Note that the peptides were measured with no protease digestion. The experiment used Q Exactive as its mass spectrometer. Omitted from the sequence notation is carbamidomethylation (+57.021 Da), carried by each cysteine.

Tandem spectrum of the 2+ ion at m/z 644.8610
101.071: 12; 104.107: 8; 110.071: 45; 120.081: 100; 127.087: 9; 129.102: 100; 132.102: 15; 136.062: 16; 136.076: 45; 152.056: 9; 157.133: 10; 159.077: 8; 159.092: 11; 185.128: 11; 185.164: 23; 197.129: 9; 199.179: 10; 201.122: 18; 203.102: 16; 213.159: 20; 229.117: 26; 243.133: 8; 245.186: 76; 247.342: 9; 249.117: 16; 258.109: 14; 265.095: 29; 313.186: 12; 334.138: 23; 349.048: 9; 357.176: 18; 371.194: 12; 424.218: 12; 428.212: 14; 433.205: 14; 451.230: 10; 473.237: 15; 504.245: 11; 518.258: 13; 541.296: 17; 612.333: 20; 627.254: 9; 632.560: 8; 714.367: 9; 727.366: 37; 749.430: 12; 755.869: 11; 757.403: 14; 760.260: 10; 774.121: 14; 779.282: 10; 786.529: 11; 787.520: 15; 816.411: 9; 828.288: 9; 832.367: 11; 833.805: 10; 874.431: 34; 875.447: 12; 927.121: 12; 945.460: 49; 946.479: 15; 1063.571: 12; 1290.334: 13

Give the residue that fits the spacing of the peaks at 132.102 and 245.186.
Subtraction gives 113.084, which matches the residue mass of leucine or isoleucine (L/I) (113.084).

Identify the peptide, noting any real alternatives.
VEQALADFAVLL
Estimated confidence: confident, 99%

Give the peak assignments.
101.071 is Imm-Q, 120.081 is Imm-F, 132.102 is y1, 201.122 is a2, 229.117 is b2, 245.186 is y2, 313.186 is internal QAL, 334.138 is internal ADF, 357.176 is b3, 371.194 is internal ALAD, 428.212 is b4, 433.205 is internal DFAV, 541.296 is b5, 612.333 is b6, 727.366 is b7, 874.431 is b8, 945.460 is b9

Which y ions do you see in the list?
y1 and y2.